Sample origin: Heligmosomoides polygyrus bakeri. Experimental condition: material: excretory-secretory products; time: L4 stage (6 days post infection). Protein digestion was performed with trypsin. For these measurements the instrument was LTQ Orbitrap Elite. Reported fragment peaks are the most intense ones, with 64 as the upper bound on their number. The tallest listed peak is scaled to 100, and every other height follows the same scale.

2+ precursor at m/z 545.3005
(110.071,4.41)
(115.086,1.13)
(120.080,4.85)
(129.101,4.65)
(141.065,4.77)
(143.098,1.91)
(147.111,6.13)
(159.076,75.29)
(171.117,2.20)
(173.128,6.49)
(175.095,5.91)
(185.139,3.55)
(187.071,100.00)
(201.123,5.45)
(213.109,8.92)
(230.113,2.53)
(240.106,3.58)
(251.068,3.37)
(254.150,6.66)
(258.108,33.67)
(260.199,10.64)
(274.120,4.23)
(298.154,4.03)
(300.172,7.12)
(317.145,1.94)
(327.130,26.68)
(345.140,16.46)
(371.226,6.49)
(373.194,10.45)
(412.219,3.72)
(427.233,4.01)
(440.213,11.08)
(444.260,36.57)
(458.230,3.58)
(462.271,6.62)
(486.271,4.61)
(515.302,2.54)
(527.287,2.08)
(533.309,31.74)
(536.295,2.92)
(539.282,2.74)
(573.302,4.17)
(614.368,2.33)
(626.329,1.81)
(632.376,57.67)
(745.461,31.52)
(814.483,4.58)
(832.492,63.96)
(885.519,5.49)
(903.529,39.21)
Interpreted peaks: [(147.111, "y(1) +K"), (260.199, "y(2) +L"), (462.271, "y(3) +W(ox)"), (533.309, "y(4) +A"), (632.376, "y(5) +V"), (745.461, "y(6) +I"), (832.492, "y(7) +S"), (903.529, "y(8) +A"), (187.071, "b(2) +DA"), (258.108, "b(3) +A"), (345.140, "b(4) +S"), (129.101, "y(1)-H2O"), (444.260, "y(3)-H2O"), (814.483, "y(7)-H2O"), (885.519, "y(8)-H2O"), (327.130, "b(4)-H2O"), (440.213, "b(5)-H2O"), (539.282, "b(6)-H2O"), (159.076, "a(2)"), (230.113, "a(3)"), (317.145, "a(4)"), (536.295, "prec-H2O²⁺"), (173.128, "int SI-CO"), (201.123, "int SI"), (274.120, "int AW(ox)"), (371.226, "int ASIV"), (486.271, "int IVAW(ox)")]
Possible peptides:
- DAASIVAW(ox)LK | 0.90
Calculated mass: 1088.5866 Da
Share of listed intensity explained: 86%
Bond coverage: 8 of 9
Organism: Heligmosomoides polygyrus